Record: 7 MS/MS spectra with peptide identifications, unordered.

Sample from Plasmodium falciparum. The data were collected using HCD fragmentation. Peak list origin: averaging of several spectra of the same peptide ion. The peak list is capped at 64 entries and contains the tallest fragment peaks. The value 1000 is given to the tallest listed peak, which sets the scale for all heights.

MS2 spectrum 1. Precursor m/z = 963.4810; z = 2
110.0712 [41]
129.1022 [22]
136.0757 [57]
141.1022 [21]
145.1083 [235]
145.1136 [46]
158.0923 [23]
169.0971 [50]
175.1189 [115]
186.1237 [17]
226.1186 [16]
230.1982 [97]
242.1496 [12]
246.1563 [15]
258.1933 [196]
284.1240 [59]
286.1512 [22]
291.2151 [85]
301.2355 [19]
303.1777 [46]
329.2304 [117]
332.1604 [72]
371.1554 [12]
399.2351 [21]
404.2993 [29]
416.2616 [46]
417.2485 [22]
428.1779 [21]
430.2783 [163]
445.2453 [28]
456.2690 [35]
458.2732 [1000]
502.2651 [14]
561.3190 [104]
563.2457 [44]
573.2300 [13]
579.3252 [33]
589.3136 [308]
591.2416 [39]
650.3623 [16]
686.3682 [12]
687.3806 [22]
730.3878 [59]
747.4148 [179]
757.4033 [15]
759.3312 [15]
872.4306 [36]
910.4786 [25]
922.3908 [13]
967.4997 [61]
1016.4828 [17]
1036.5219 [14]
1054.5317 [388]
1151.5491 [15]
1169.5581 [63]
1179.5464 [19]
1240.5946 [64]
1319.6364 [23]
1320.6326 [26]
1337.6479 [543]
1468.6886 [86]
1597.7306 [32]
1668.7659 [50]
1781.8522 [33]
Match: [+144.1021]-LAEMPADSGYPAYLGAR
Conf.: almost certain
Explained peaks: 175.1189 = y_1 | 246.1563 = y_2 | 303.1777 = y_3 | 416.2616 = y_4 | 579.3252 = y_5 | 650.3623 = y_6 | 747.4148 = y_7 | 910.4786 = y_8 | 967.4997 = y_9 | 1054.5317 = y_10 | 1169.5581 = y_11 | 1240.5946 = y_12 | 1337.6479 = y_13 | 1468.6886 = y_14 | 1597.7306 = y_15 | 1668.7659 = y_16 | 258.1933 = b_1 | 329.2304 = b_2 | 458.2732 = b_3 | 589.3136 = b_4 | 686.3682 = b_5 | 757.4033 = b_6 | 872.4306 = b_7 | 1016.4828 = b_9 | 1179.5464 = b_10 | 158.0923 = y_1-NH3 | 286.1512 = y_3-NH3 | 399.2351 = y_4-NH3 | 730.3878 = y_7-NH3 | 1036.5219 = y_10-H2O | 1151.5491 = y_11-H2O | 1319.6364 = y_13-H2O | 1320.6326 = y_13-NH3 | 230.1982 = a_1 | 301.2355 = a_2 | 430.2783 = a_3 | 561.3190 = a_4 | 141.1022 = PA-CO internal | 169.0971 = PA internal | 242.1496 = LGA internal | 284.1240 = PAD internal | 332.1604 = YPA internal | 371.1554 = PADS internal | 428.1779 = PADSG internal | 445.2453 = PAYL internal | 502.2651 = PAYLG internal | 591.2416 = PADSGY internal | 136.0757 = Imm-Y | 145.1083 = cleaved tag

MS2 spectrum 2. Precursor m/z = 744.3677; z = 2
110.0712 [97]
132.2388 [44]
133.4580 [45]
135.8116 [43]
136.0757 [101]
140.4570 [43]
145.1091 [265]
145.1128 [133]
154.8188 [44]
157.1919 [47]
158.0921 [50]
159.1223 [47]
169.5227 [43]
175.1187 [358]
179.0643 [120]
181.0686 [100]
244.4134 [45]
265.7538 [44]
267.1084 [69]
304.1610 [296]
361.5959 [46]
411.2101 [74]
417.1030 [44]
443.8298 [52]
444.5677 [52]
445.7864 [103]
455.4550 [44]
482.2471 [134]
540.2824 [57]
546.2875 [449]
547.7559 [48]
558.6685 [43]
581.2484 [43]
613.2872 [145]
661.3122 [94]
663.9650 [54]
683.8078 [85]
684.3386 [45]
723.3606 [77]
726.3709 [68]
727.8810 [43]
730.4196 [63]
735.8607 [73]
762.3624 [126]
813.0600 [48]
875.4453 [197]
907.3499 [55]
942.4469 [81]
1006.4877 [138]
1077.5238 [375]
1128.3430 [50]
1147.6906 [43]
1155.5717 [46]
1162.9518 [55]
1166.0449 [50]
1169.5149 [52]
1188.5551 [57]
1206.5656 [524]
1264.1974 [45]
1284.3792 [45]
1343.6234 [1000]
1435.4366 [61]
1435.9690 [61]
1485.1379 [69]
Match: [+144.1021]-HEAMITDLEER
Conf.: almost certain
Explained peaks: 175.1187 = y_1 | 304.1610 = y_2 | 546.2875 = y_4 | 661.3122 = y_5 | 762.3624 = y_6 | 875.4453 = y_7 | 1006.4877 = y_8 | 1077.5238 = y_9 | 1206.5656 = y_10 | 411.2101 = b_2 | 482.2471 = b_3 | 613.2872 = b_4 | 726.3709 = b_5 | 942.4469 = b_7 | 158.0921 = y_1-NH3 | 1188.5551 = y_10-H2O | 110.0712 = Imm-H | 145.1091 = cleaved tag

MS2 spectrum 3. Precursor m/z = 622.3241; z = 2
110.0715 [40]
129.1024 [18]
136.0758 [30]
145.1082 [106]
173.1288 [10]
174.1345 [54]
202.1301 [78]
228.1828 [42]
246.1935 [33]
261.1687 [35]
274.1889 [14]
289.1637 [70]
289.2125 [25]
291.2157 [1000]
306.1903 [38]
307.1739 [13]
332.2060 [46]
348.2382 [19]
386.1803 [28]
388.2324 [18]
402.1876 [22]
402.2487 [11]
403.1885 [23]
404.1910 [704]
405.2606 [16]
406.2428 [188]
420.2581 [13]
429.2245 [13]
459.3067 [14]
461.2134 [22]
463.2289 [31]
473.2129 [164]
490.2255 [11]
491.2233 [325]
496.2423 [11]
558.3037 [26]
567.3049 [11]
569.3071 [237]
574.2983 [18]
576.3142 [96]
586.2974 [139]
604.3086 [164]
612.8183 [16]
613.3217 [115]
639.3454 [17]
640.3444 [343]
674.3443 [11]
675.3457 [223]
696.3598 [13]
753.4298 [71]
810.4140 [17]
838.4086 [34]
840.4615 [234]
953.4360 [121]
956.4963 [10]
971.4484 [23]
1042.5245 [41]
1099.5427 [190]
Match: [+144.1021]-GSDSIAYDK[+144.1021]
Conf.: almost certain
Explained peaks: 291.2157 = y_1 | 406.2428 = y_2 | 569.3071 = y_3 | 640.3444 = y_4 | 753.4298 = y_5 | 840.4615 = y_6 | 1042.5245 = y_8 | 202.1301 = b_1 | 289.1637 = b_2 | 404.1910 = b_3 | 491.2233 = b_4 | 604.3086 = b_5 | 675.3457 = b_6 | 838.4086 = b_7 | 953.4360 = b_8 | 274.1889 = y_1-NH3 | 388.2324 = y_2-H2O | 386.1803 = b_3-H2O | 473.2129 = b_4-H2O | 586.2974 = b_5-H2O | 174.1345 = a_1 | 261.1687 = a_2 | 463.2289 = a_4 | 576.3142 = a_5 | 810.4140 = a_7 | 613.3217 = p-H2O++ | 403.1885 = SDSI internal | 136.0758 = Imm-Y | 145.1082 = cleaved tag

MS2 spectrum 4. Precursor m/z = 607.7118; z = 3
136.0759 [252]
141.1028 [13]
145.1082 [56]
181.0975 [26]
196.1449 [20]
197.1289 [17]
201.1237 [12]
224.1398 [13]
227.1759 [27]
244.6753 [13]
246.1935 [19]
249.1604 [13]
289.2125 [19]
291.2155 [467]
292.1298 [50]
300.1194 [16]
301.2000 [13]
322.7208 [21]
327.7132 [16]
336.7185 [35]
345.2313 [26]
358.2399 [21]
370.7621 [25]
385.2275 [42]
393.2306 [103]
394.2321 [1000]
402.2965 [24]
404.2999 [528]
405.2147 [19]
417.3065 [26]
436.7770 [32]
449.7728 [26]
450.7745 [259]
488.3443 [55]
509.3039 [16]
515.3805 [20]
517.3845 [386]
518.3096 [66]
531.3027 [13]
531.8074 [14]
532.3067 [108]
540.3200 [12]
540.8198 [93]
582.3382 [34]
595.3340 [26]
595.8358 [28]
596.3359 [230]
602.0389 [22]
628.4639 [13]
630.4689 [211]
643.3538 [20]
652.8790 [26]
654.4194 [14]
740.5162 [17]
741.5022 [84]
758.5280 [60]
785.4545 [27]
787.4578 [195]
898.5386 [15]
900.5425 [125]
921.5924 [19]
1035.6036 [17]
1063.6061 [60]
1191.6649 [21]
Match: [+144.1021]-K[+144.1021]APSDLYQIILK[+144.1021]
Conf.: almost certain
Explained peaks: 291.2155 = y_1 | 404.2999 = y_2 | 517.3845 = y_3 | 630.4689 = y_4 | 758.5280 = y_5 | 921.5924 = y_6 | 417.3065 = b_1 | 488.3443 = b_2 | 244.6753 = b_2++ | 336.7185 = b_4++ | 787.4578 = b_5 | 394.2321 = b_5++ | 900.5425 = b_6 | 450.7745 = b_6++ | 1063.6061 = b_7 | 532.3067 = b_7++ | 1191.6649 = b_8 | 596.3359 = b_8++ | 652.8790 = b_9++ | 741.5022 = y_5-NH3 | 654.4194 = b_4-H2O | 327.7132 = b_4-H2O++ | 385.2275 = b_5-H2O++ | 1035.6036 = a_7 | 602.0389 = p-NH3+++ | 227.1759 = II internal | 292.1298 = YQ internal | 300.1194 = PSD internal | 405.2147 = LYQ internal | 136.0759 = Imm-Y | 145.1082 = cleaved tag

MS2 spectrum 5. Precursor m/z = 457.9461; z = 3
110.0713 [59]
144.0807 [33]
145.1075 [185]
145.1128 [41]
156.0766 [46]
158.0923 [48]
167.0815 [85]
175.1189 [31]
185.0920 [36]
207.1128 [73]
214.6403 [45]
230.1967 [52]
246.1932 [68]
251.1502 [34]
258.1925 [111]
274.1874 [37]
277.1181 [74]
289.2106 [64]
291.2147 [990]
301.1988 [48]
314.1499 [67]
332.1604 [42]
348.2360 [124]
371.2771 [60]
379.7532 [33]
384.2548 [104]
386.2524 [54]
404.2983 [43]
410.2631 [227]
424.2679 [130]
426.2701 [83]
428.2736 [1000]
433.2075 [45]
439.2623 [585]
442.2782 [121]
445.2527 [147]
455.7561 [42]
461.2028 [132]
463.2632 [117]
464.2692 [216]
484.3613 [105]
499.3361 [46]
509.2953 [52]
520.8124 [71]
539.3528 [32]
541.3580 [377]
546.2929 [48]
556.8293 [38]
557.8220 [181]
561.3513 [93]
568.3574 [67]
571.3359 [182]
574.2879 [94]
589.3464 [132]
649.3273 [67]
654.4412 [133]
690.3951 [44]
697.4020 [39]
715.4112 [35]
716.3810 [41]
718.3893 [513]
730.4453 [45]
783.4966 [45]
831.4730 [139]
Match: [+144.1021]-LPSFELLHK[+144.1021]
Conf.: almost certain
Explained peaks: 291.2147 = y_1 | 428.2736 = y_2 | 214.6403 = y_2++ | 541.3580 = y_3 | 654.4412 = y_4 | 509.2953 = y_7++ | 557.8220 = y_8++ | 258.1925 = b_1 | 442.2782 = b_3 | 589.3464 = b_4 | 718.3893 = b_5 | 831.4730 = b_6 | 274.1874 = y_1-NH3 | 410.2631 = y_2-H2O | 424.2679 = b_3-H2O | 571.3359 = b_4-H2O | 230.1967 = a_1 | 561.3513 = a_4 | 690.3951 = a_5 | 167.0815 = PS-H2O internal | 185.0920 = PS internal | 251.1502 = LH internal | 277.1181 = FE internal | 314.1499 = PSF-H2O internal | 332.1604 = PSF internal | 461.2028 = PSFE internal | 574.2879 = PSFEL internal | 110.0713 = Imm-H | 145.1075 = cleaved tag

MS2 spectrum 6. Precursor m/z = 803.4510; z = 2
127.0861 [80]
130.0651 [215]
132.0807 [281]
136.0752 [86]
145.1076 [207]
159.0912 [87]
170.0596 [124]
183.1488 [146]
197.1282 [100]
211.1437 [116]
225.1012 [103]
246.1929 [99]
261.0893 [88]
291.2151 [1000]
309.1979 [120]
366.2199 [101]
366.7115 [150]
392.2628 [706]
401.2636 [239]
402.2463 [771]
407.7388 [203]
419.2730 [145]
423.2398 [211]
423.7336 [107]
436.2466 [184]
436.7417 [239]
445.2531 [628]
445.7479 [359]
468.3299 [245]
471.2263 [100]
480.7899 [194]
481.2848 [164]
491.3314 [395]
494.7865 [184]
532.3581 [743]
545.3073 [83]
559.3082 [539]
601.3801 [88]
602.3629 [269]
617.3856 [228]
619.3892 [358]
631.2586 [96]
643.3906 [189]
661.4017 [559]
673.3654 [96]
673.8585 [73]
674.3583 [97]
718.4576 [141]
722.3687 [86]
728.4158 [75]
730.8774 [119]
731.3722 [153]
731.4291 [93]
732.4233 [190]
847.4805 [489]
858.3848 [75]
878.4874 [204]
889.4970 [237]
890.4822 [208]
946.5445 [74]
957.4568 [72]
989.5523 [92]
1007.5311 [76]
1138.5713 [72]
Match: [+144.1021]-LPLMEC[+57.0215]VQVTK[+144.1021]
Conf.: almost certain
Explained peaks: 291.2151 = y_1 | 392.2628 = y_2 | 491.3314 = y_3 | 619.3892 = y_4 | 718.4576 = y_5 | 878.4874 = y_6 | 1007.5311 = y_7 | 1138.5713 = y_8 | 468.3299 = b_3 | 728.4158 = b_5 | 601.3801 = y_4-H2O | 602.3629 = y_4-NH3 | 471.2263 = PLME internal | 631.2586 = PLMEC[+57.0215] internal | 145.1076 = cleaved tag

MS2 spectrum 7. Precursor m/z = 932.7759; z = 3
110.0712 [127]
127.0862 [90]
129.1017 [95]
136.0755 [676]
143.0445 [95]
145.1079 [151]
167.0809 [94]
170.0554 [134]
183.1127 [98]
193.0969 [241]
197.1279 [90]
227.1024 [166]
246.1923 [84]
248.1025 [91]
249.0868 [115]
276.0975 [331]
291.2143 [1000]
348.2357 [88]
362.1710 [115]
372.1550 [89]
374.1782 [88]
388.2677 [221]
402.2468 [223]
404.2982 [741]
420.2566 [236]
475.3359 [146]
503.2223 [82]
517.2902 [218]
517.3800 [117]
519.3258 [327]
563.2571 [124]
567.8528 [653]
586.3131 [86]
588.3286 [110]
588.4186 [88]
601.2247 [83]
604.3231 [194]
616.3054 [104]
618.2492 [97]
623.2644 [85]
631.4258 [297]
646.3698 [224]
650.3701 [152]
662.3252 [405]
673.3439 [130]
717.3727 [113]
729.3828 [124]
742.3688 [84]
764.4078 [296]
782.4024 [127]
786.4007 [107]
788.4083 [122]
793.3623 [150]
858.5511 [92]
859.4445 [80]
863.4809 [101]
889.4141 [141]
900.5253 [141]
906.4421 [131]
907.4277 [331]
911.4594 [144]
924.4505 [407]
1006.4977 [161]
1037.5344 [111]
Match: [+144.1021]-IMQSSSEVGYDAMAGDFVNMVEK[+144.1021]
Conf.: highly likely
Explained peaks: 291.2143 = y_1 | 420.2566 = y_2 | 519.3258 = y_3 | 650.3701 = y_4 | 764.4078 = y_5 | 863.4809 = y_6 | 517.2902 = b_3 | 604.3231 = b_4 | 907.4277 = b_7 | 1006.4977 = b_8 | 402.2468 = y_2-H2O | 586.3131 = b_4-H2O | 673.3439 = b_5-H2O | 889.4141 = b_7-H2O | 362.1710 = DFV internal | 136.0755 = Imm-Y | 145.1079 = cleaved tag